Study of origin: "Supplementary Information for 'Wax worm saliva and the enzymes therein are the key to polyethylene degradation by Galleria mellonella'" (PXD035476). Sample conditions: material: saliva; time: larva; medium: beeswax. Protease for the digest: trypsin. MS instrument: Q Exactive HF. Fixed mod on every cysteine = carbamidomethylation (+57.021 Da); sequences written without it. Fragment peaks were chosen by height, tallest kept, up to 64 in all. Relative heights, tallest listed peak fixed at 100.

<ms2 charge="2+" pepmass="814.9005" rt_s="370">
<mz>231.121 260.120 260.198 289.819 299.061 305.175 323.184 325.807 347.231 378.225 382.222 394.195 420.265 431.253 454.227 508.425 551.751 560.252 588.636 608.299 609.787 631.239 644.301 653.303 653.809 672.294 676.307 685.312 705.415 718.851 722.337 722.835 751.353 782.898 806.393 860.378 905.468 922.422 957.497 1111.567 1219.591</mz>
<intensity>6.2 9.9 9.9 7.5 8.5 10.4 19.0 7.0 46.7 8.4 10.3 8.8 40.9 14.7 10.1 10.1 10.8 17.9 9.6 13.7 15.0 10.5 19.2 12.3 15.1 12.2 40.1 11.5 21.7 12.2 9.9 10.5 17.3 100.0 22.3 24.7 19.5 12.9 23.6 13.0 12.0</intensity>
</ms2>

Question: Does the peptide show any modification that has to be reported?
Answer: Yes, list oxidation on M6.

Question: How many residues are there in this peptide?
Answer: The peptide has 15 residues.

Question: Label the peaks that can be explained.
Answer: [(260.20, "y2"), (347.23, "y3"), (705.42, "y7"), (957.50, "y9"), (653.81, "y12^2"), (722.34, "y13^2"), (323.18, "b3"), (454.23, "b4"), (672.29, "b6"), (685.31, "b13^2"), (305.18, "b3-H2O"), (608.30, "b6-CH4SO"), (676.31, "b13-H2O^2"), (644.30, "a6"), (782.90, "prec-CH4SO^2"), (806.39, "prec-NH3^2"), (722.84, "y13^2 iso1")]

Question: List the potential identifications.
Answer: KGHMAM(+15.99)HDGTTVSLK
ID confidence: 95%
Alternative assignments: KGHM(+15.99)AMHDGTTVSLK (confidence 5%)

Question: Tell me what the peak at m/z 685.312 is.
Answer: The signal at m/z 685.312 is annotated b13^2: the first 13 residues (KGHMAMHDGTTVS), charge 2+.

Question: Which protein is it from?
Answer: Basic juvenile hormone-suppressible protein 1 (LOC113509921, A0A6J1WF64), residues 354 to 368.

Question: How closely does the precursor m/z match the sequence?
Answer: The expected m/z is 814.8978, making the error +3.3 ppm.

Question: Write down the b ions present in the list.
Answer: b3, b4, b6 and b13.